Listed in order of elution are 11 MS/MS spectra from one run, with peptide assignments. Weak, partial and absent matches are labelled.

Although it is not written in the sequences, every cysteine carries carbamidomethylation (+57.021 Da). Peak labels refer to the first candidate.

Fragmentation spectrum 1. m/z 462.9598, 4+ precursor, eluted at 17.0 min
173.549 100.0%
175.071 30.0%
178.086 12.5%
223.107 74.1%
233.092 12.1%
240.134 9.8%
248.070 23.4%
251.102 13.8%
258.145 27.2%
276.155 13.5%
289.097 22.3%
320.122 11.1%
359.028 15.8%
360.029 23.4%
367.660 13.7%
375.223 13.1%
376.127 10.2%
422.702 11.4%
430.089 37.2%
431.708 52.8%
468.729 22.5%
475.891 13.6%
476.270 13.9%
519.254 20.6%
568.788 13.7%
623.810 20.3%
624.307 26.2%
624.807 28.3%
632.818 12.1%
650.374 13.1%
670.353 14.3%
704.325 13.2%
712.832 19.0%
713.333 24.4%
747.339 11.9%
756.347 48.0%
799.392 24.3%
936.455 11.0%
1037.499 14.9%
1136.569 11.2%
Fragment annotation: y2 +EK at 276.155, y3 +V at 375.223, y4 +T at 476.270, y6 +GH at 670.353, y7 +E at 799.392, y8 +H at 936.455, y8 2+ at 468.729, y9 +T at 1037.499, y9 2+ at 519.254, y10 +V at 1136.569, y10 2+ at 568.788, y11 2+ +Q at 632.818, y12 2+ +C at 712.832, y13 2+ +S at 756.347, b2 +SS at 175.071, y2-H2O at 258.145, y11-H2O 2+ at 623.810, y11-NH3 2+ at 624.307, y12-NH3 2+ at 704.325, y13-H2O 2+ at 747.339, b3-H2O at 320.122, int(SY-CO) at 223.107, int(SY-H2O) at 233.092, int(SC) at 248.070, int(SY) at 251.102, int(CQ) at 289.097, int(SCQ) at 376.127, y11-NH3 2+ M+1 at 624.807, y12 2+ M+1 at 713.333
Possible peptides:
  SSYSCQVTHEGHTVEK (secure, 99%)
Elemental formula: C76H117N23O29S; Mass error: -0.4 ppm; Intensity explained: 66%; Cleavages seen: 12 of 15; Neutral mass: 1847.810 Da

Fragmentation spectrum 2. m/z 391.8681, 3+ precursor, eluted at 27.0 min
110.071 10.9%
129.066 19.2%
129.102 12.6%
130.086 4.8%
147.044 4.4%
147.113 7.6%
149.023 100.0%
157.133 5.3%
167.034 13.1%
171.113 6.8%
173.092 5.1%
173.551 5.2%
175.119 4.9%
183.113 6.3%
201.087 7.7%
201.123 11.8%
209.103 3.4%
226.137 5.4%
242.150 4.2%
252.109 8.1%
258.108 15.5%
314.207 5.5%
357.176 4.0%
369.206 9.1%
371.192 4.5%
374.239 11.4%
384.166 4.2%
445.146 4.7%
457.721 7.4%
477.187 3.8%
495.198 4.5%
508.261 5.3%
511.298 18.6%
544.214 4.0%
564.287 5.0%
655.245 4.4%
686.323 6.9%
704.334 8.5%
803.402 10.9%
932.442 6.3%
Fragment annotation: y1 +K at 147.113, y3 +NL at 374.239, y4 +H at 511.298, y6 +EY at 803.402, y7 +E at 932.442, b2 +IG at 171.113, b3 +A at 242.150, b4 +E at 371.192, y1-H2O at 129.102, y1-NH3 at 130.086, y7-H2O 2+ at 457.721, int(GAE) at 258.108, int(EYHN) at 544.214, Imm-H at 110.071
Possible peptides:
  IGAEEYHNLK (favoured, 75%)
  something unlisted (outside chance, 25%)
Neutral mass: 1172.582 Da

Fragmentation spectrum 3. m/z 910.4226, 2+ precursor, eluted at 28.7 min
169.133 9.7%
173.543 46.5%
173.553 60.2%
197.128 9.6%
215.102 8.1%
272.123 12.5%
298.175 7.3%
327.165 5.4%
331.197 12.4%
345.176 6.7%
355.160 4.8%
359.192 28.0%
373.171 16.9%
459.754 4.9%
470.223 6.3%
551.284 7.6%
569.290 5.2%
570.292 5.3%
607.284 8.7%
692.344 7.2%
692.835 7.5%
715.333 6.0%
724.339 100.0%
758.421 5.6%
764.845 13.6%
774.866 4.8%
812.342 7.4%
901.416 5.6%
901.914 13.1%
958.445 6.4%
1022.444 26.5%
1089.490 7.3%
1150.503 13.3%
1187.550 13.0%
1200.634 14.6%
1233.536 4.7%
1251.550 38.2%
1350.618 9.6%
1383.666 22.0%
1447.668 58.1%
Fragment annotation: y3 +PS[+27.9949]K at 359.192, y9 at 1022.444, y10 +Q at 1150.503, y11 +T at 1251.550, y12 +V at 1350.618, y13 +P at 1447.668, y13 2+ at 724.339, y14 2+ +T at 774.866, b2 +VD at 215.102, b3 +G at 272.123, b4 +T at 373.171, b5 +P at 470.223, b6 +V at 569.290, y5-H2O at 570.292, y9-CH4SO at 958.445, y11-CH4SO at 1187.550, y11-H2O at 1233.536, y13-CH4SO at 1383.666, y13-CH4SO 2+ at 692.344, y13-H2O 2+ at 715.333, b4-H2O at 355.160, b6-H2O at 551.284, a4 at 345.176, precursor-H2O 2+ at 901.416, precursor-NH3 2+ at 901.914, int(PV-CO) at 169.133, int(PV) at 197.128, int(TPV) at 298.175, int(TQP) at 327.165
Possible peptides:
  VDGTPVTQGM[+15.9949]ETTQPS[+27.9949]K (uncertain, 40%)
  VDGTPVTQGM[+15.9949]ETT[+27.9949]QPSK (outside chance, 25%)
  VDGTPVTQGM[+15.9949]ET[+27.9949]TQPSK (outside chance, 20%)
  something unlisted (outside chance, 15%)
Too few site-determining ions to place the modification firmly.
Neutral mass: 1818.831 Da

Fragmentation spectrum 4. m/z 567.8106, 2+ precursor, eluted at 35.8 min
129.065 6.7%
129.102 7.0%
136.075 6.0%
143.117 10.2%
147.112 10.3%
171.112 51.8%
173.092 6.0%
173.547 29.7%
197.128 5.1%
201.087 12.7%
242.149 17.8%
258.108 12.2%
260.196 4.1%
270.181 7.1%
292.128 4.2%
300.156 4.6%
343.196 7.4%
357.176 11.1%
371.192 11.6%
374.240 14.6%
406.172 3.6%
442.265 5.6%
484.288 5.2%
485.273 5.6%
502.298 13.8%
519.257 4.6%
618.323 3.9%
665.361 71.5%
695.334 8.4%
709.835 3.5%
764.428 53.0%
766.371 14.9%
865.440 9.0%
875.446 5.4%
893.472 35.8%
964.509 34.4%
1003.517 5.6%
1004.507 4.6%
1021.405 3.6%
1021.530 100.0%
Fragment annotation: y1 +K at 147.112, y2 +L at 260.196, y3 +N at 374.240, y4 +Q at 502.298, y5 +Y at 665.361, y6 +V at 764.428, y7 +E at 893.472, y8 +A at 964.509, y9 +G at 1021.530, b2 +IG at 171.112, b3 +A at 242.149, b4 +E at 371.192, y1-H2O at 129.102, y4-H2O at 484.288, y4-NH3 at 485.273, y9-H2O at 1003.517, y9-NH3 at 1004.507, a2 at 143.117, a4 at 343.196, int(GA) at 129.065, int(AE-CO) at 173.092, int(AE) at 201.087, int(GAE) at 258.108, int(YQ) at 292.128, int(AEV) at 300.156, int(GAEV) at 357.176, int(YQN) at 406.172, int(YQNL) at 519.257, Imm-Y at 136.075
Possible peptides:
  IGAEVYQNLK (favoured, 75%)
  something unlisted (outside chance, 25%)
Neutral mass: 1133.607 Da

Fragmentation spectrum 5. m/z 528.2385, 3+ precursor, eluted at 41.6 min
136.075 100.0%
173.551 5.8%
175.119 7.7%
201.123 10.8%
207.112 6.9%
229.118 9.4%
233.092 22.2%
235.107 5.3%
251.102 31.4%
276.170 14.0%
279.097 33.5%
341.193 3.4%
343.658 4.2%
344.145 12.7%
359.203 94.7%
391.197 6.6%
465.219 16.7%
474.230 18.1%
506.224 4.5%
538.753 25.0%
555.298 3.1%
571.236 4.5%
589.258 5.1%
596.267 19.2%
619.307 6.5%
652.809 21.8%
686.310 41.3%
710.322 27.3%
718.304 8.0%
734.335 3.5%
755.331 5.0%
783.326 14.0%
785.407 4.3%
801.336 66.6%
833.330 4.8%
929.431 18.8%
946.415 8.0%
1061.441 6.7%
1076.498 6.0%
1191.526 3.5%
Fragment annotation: y1 +R at 175.119, y3 +PS at 359.203, y4 +D at 474.230, y5 +D at 589.258, y6 +P at 686.310, y6 2+ at 343.658, y7 +S[+27.9949] at 801.336, y8 +K at 929.431, y8 2+ at 465.219, y9 +F at 1076.498, y9 2+ at 538.753, y10 +D at 1191.526, y10 2+ at 596.267, y11 2+ +L at 652.809, y12 2+ +D at 710.322, b2 +YD at 279.097, y3-H2O at 341.193, y7-H2O at 783.326, a2 at 251.102, int(DL-CO) at 201.123, int(DL) at 229.118, int(FK) at 276.170, int(DLD) at 344.145, int(DFK) at 391.197, int(DFKS[+27.9949]) at 506.224, Imm-Y at 136.075
Possible peptides:
  YDLDFKS[+27.9949]PDDPSR (probable, 90%)
Elemental formula: C69H99N17O26; Mass error: -0.7 ppm; Intensity explained: 87%; Cleavages seen: 11 of 12; Organism: Mus musculus; Neutral mass: 1581.694 Da

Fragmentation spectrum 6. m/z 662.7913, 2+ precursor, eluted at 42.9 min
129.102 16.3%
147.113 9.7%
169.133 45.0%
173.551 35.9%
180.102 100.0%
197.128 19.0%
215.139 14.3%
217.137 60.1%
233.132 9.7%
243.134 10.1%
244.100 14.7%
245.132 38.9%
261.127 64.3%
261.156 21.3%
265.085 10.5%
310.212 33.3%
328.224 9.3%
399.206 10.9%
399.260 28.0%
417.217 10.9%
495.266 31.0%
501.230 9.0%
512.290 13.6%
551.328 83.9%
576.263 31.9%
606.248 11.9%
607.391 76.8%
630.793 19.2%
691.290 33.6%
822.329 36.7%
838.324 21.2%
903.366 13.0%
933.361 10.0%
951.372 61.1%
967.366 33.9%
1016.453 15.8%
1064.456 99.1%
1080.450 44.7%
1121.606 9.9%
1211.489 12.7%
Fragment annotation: y1 +K at 147.113, y2 +N at 261.156, y5 +GT[+27.9949]E at 576.263, y6 +D at 691.290, y7 +M at 822.329, y8 +E at 951.372, y9 +I at 1064.456, y10 +M[+15.9949] at 1211.489, y10 2+ at 606.248, b2 +LM[+15.9949] at 261.127, y1-H2O at 129.102, y4-H2O at 501.230, y8-H2O at 933.361, b2-CH4SO at 197.128, b3-CH4SO at 310.212, a2 at 233.132, precursor-CH4SO 2+ at 630.793
Possible peptides:
  LM[+15.9949]IEMDGT[+27.9949]ENK (probable, 85%)
  something unlisted (outside chance, 15%)
Elemental formula: C53H89N13O22S2; Mass error: -0.5 ppm; Intensity explained: 41%; Cleavages seen: 8 of 10; Neutral mass: 1323.568 Da

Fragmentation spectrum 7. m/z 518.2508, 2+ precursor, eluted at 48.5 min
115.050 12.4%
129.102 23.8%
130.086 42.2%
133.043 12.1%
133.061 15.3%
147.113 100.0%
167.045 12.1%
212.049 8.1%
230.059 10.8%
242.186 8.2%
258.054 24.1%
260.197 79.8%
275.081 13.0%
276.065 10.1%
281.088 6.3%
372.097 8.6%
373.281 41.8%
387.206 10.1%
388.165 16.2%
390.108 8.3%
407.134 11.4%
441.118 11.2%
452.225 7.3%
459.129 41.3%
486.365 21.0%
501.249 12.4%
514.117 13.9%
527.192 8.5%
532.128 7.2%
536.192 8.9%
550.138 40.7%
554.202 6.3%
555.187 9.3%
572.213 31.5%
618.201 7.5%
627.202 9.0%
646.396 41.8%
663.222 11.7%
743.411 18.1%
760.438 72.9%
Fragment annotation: y1 +K at 147.113, y2 +L at 260.197, y3 +L at 373.281, y4 +L at 486.365, y5 +C at 646.396, y6 +N at 760.438, b2 +[+27.9949]-SC at 276.065, b3 +N at 390.108, b4 +C at 550.138, b5 +L at 663.222, y1-H2O at 129.102, y1-NH3 at 130.086, y2-H2O at 242.186, y6-NH3 at 743.411, y7-NH3 2+ at 452.225, b2-H2O at 258.054, b3-H2O at 372.097, b4-H2O at 532.128, int(CN) at 275.081, int(CLL) at 387.206, int(NCL) at 388.165, int(NCLL) at 501.249, Imm-C(cam) at 133.043
Possible peptides:
  [+27.9949]-SCNCLLLK (probable, 85%)
  something unlisted (outside chance, 15%)
Elemental formula: C42H74N12O14S2; Mass error: -1.8 ppm; Intensity explained: 74%; Cleavages seen: 6 of 7; Organism: Mus musculus; Neutral mass: 1034.487 Da

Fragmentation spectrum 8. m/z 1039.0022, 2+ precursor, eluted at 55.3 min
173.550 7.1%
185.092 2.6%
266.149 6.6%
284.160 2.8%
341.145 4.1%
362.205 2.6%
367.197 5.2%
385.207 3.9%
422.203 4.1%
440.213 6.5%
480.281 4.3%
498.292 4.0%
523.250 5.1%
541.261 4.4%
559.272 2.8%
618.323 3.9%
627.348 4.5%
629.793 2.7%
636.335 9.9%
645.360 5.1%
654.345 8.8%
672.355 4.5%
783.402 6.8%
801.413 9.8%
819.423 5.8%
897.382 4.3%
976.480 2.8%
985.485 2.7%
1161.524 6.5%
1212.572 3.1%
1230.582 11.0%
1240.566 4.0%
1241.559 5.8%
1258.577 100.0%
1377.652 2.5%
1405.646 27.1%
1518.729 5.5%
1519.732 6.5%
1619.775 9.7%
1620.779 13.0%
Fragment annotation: y3 +TNK at 362.205, y10 at 1161.524, y11 +P at 1258.577, y11 2+ at 629.793, y12 +F at 1405.646, y13 +L at 1518.729, y14 +T at 1619.775, b6 at 559.272, b7 +L at 672.355, b8 +F at 819.423, y11-H2O at 1240.566, y11-NH3 at 1241.559, b4-H2O at 341.145, b5-H2O at 440.213, b6-H2O at 541.261, b7-H2O at 654.345, b8-H2O at 801.413, int(SP) at 185.092, int(PSV-H2O) at 266.149, int(PSV) at 284.160, int(PSVT) at 385.207, int(PSVTL) at 498.292, int(PSVTLF) at 645.360, y13 M+1 at 1519.732, y14 M+1 at 1620.779
Possible peptides:
  SSPSVTLFPPSS[+27.9949]EELETNK (outside chance, 20%)
  SSPSVTLFPPS[+27.9949]SEELETNK (outside chance, 20%)
  something unlisted (uncertain, 60%)
Too few site-determining ions to place the modification firmly.
Neutral mass: 2075.990 Da

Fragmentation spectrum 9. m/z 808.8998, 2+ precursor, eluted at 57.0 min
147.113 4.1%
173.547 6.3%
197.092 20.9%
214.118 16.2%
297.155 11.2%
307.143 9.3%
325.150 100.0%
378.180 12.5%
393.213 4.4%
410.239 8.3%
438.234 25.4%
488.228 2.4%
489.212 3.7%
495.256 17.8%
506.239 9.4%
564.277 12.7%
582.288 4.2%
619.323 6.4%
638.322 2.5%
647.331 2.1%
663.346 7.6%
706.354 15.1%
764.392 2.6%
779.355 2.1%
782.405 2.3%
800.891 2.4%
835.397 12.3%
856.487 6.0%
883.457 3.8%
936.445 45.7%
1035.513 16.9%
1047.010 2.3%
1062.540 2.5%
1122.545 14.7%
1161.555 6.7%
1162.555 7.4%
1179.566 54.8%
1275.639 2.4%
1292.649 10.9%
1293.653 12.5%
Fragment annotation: -
Possible peptides: unknown
Neutral mass: 1615.785 Da

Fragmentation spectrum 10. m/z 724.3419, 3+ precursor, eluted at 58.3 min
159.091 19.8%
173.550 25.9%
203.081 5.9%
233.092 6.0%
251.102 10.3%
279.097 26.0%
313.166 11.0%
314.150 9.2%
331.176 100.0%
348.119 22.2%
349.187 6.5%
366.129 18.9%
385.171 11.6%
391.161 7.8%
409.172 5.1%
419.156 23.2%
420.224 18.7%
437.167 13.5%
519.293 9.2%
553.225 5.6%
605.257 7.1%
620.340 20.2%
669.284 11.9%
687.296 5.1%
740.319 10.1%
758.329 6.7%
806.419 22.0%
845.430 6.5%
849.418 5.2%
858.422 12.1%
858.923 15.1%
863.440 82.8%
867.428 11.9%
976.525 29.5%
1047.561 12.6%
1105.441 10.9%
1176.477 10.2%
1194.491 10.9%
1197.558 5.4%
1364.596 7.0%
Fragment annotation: y9 at 976.525, y10 +A at 1047.561, y8-NH3 at 858.422
Possible peptides:
  LQ[+0.9840]EM[+15.9949]SSKTDSATDTTAPKSR (outside chance, 30%)
  something unlisted (favoured, 70%)
Neutral mass: 2170.004 Da

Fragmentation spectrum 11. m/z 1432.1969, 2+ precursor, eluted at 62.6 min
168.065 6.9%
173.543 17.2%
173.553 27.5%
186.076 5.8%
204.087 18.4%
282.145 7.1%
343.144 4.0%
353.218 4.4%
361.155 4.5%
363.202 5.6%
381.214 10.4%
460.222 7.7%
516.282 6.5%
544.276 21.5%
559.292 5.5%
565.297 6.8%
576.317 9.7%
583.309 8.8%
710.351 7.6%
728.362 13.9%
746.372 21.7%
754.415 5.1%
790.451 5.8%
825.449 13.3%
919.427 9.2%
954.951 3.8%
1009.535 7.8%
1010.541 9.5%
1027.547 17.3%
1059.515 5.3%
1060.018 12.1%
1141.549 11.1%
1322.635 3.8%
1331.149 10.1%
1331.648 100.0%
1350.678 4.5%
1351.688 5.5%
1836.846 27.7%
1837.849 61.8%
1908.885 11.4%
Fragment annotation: y5 at 576.317, y7 +TL at 790.451, y18 at 1836.846, y21 2+ +PLA at 1059.515, y26 2+ at 1331.149, b6 at 583.309, b7 +Y at 746.372, b10 +PLA at 1027.547, y5-NH3 at 559.292, y26-NH3 2+ at 1322.635, b3-H2O at 282.145, b6-H2O at 565.297, b7-H2O at 728.362, b10-H2O at 1009.535, int(PPSV) at 381.214, int(PPSVY) at 544.276, b10-H2O M+1 at 1010.541, y21 2+ M+1 at 1060.018
Possible peptides:
  TTPPSVYPLAPGCGDTTGS[+27.9949]SVTLGCLVK (outside chance, 10%)
  TTPPSVYPLAPGCGDTTGSS[+27.9949]VTLGCLVK (outside chance, 10%)
  TTPPSVYPLAPGCGDT[+27.9949]TGSSVTLGCLVK (outside chance, 5%)
  TTPPSVYPLAPGCGDTT[+27.9949]GSSVTLGCLVK (outside chance, 5%)
  something unlisted (favoured, 70%)
Too few site-determining ions to place the modification firmly.
Neutral mass: 2862.379 Da

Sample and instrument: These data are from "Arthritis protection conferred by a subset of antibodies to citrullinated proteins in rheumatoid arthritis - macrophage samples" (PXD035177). The sample was prepared from Mus musculus. Experimental condition: material: macrophage protein extract; treatment: LPS stimulation overnight; dose: 500 ng/ml LPS; extract: immunoprecipitation with biotinylated monoclonal antibody. Protease for the digest: trypsin. Mass spectrometer Orbitrap Fusion Lumos, fragmentation HCD.